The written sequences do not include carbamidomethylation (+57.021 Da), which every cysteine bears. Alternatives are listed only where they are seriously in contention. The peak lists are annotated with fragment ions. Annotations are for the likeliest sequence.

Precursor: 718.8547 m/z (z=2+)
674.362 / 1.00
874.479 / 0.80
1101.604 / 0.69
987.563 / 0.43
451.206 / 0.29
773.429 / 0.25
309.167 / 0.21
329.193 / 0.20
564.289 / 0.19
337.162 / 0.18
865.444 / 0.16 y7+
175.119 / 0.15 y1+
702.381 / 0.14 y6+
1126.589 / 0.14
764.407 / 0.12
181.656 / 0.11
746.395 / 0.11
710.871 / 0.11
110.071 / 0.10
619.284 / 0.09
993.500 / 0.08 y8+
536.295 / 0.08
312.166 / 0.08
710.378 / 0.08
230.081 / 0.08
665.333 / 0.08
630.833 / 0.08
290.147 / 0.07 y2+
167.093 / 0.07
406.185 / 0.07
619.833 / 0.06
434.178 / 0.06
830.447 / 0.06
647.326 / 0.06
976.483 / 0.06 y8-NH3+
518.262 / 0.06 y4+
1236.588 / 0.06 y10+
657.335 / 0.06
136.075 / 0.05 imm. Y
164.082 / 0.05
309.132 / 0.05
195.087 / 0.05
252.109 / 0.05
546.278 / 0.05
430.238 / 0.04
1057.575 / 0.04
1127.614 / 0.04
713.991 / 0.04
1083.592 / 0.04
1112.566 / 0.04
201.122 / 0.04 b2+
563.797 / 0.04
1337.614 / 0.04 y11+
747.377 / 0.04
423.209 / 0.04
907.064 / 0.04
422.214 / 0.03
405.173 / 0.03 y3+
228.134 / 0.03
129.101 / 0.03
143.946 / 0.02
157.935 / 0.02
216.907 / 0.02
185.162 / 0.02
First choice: VTDQQYAILDDR (prob. 90%)
Elemental formula: C61H97N17O23
Theoretical neutral mass: 1435.6943 Da
Precursor error: +0.4 ppm
Share of listed intensity explained: 12%
Cleavages seen: 9 of 11
Organism: Mycobacterium tuberculosis
Measured neutral mass: 1435.695 Da
Order taken from the database: D3-Q4, A7-I8
Probably mixed in: AAGHNITVPFTPGR [z=2] - y3+ 329.193, b4+ 337.162, y4+ 430.238, b5+ 451.206, b6+ 564.289, b7+ 665.333, y6+ 674.362, b8+ 764.407, y7+ 773.429, y8+ 874.479, y9+ 987.563, y10+ 1101.604

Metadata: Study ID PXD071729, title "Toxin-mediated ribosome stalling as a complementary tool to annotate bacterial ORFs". Source species: Mycobacterium tuberculosis H37Rv. Enzymatic digestion was performed using trypsin. Instrument used: Orbitrap Eclipse.